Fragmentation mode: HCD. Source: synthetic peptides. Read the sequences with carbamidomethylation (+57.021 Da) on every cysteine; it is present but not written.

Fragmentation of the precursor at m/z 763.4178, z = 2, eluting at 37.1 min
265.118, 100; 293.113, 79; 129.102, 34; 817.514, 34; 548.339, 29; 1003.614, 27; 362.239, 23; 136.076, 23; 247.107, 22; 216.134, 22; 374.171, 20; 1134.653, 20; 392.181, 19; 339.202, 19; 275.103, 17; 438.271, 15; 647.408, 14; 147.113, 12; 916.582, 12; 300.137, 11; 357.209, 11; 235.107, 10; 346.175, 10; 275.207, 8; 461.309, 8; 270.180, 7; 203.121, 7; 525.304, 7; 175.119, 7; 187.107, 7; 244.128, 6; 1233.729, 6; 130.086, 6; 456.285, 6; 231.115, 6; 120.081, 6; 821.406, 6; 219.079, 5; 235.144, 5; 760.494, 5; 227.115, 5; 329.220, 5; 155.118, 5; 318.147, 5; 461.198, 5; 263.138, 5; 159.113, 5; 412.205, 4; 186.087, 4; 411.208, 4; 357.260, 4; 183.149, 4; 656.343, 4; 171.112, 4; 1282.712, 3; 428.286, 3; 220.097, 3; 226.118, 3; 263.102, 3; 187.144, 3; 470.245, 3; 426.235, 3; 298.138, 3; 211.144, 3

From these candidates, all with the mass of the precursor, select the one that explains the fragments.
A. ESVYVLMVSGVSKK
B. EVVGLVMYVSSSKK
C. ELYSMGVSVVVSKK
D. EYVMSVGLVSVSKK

D fits best. Matched ions (b and y): 4 for A, 3 for B, 4 for C and 14 for D.

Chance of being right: 0.99
Labelled peaks: 147.113 is y(1), 275.207 is y(2), 362.239 is y(3), 461.309 is y(4), 548.339 is y(5), 647.408 is y(6), 760.494 is y(7), 817.514 is y(8), 916.582 is y(9), 1003.614 is y(10), 1134.653 is y(11), 1233.729 is y(12), 293.113 is b(2), 392.181 is b(3), 129.102 is y(1)-H2O, 130.086 is y(1)-NH3, 275.103 is b(2)-H2O, 374.171 is b(3)-H2O, 265.118 is a(2), 159.113 is int SV-CO, 171.112 is int GL, 187.107 is int SV, 203.121 is int VM-CO, 216.134 is int SK, 219.079 is int MS, 226.118 is int SVG-H2O, 231.115 is int VM, 235.144 is int YV-CO, 244.128 is int SVG, 263.138 is int YV, 270.180 is int VGL, 300.137 is int VMS-H2O, 318.147 is int VMS, 136.076 is imm Y